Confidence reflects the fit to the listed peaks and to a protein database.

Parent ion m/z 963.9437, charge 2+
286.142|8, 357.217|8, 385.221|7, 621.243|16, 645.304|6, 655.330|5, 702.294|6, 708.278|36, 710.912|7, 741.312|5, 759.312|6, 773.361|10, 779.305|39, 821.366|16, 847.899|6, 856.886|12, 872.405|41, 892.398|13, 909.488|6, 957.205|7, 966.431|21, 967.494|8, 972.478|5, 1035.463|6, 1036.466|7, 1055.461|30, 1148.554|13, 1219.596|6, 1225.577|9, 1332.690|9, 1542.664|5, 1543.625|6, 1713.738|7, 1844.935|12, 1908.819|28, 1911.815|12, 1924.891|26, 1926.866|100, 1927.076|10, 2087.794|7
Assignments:
621.243 → y5
708.278 → y6 +S
779.305 → y7 +A
892.398 → y8 +L
1055.461 → y9 +Y
1225.577 → y11 +GL
1542.664 → y14 +SDD
821.366 → y15^2+ +V
856.886 → y16^2+ +A
286.142 → b3 +DVA
702.294 → b7
759.312 → b8 +G
872.405 → b9 +L
1035.463 → b10 +Y
1148.554 → b11 +L
1219.596 → b12 +A
741.312 → b8-H2O
1926.866 → precursor
357.217 → internal-VAVS
1036.466 → b10 iso1
Candidate: DVAVSDDGLYLASC(cam)GNDR
Estimated probability: 90%
Mods: carbamidomethylation on C14
Chemical formula: C78H123N23O32S
Explained intensity: 65%
Bonds covered: 10 of 17
Order not fixed by the main ion series: D1-V2, S5-D7, C14-R18

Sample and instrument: Sample origin: Phytophthora nicotianae. Conditions of this sample: material: zoospore flagella membrane fraction; time: zoospore stage; medium: V8 liquid medium, then 2% water agar for 7 days, zoospores released in water; extract: membrane-enriched (Mem-PER), SDS-PAGE gel band in-gel tryptic digest. Cleaved with trypsin. Source instrument: timsTOF Pro.